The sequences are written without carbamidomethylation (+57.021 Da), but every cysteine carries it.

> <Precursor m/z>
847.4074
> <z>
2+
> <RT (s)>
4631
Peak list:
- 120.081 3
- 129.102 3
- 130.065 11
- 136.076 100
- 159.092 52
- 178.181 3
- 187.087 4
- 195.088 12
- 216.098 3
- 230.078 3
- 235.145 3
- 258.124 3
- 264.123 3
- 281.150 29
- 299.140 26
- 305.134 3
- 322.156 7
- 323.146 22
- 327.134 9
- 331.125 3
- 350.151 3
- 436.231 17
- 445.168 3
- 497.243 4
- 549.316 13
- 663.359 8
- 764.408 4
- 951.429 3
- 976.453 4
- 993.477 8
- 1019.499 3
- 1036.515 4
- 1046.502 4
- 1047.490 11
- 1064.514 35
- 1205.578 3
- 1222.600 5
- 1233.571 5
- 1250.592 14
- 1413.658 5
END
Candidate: GHQILNTNDAWYYV
Certainty: 0.99
Close rivals: none found
Modified residues: none
Precursor mass error: +6.3 ppm
Intensity explained: 91%
Cleavages seen: 10 of 13
Neutral mass: 1692.800 Da
Cleavage: one end was not made by the enzyme
Annotated peaks: 136.08 -> immonium Y | 159.09 -> immonium W | 1064.51 -> b10 | 281.15 -> y2 | 299.14 -> YY-CO internal | 323.15 -> b3 | 436.23 -> b4 | 1250.59 -> b11 | 549.32 -> b5 | 195.09 -> b2 | 1047.49 -> b10-NH3 | 327.13 -> YY internal | 993.48 -> b9 | 663.36 -> b6 | 322.16 -> WY-CO internal | 1233.57 -> b11-NH3 | 1222.60 -> a11 | 1413.66 -> b12 | 1046.50 -> b10-H2O | 1036.52 -> a10 | 976.45 -> b9-NH3 | 764.41 -> b7 | 497.24 -> b9(2+) | 216.10 -> NT internal | 331.13 -> TND internal | 445.17 -> NTND internal | 350.15 -> WY internal | 258.12 -> AW internal | 230.08 -> ND internal | 305.13 -> b3-H2O

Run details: Protein cleavage by trypsin. Fragmentation: HCD; instrument: Orbitrap Fusion Lumos.